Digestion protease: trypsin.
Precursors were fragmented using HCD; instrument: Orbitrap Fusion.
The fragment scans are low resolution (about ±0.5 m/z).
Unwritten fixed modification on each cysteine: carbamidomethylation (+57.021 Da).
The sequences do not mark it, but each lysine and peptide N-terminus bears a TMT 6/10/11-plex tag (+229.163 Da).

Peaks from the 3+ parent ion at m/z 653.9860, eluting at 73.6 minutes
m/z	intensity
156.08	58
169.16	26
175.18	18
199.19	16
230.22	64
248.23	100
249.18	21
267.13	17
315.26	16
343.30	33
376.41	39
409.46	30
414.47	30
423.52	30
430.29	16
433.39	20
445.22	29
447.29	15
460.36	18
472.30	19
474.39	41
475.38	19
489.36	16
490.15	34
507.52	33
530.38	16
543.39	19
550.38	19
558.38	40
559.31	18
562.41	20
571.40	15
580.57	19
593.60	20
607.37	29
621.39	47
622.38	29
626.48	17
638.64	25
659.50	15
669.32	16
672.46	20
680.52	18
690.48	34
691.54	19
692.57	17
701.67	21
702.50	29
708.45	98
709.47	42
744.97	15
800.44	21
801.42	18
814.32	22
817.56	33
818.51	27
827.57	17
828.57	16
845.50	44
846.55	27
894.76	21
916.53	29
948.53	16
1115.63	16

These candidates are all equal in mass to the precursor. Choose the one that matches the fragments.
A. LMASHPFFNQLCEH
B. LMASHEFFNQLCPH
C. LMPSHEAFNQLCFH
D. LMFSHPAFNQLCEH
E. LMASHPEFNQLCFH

D, peptide LMFSHPAFNQLCEH.

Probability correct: 99%
Peak annotations: 156.08 -> y1, 445.22 -> y3, 800.44 -> y6, 1115.63 -> y9, 343.30 -> b1, 621.39 -> b3, 708.45 -> b4, 845.50 -> b5, 423.52 -> b5++, 507.52 -> b7++, 267.13 -> y2-H2O, 669.32 -> y5-NH3, 690.48 -> b4-H2O, 827.57 -> b5-H2O, 315.26 -> a1, 474.39 -> y7++ or b2, 558.38 -> y9++ or y4, 691.54 -> b4-H2O isotope, 709.47 -> b4 isotope, 846.55 -> b5 isotope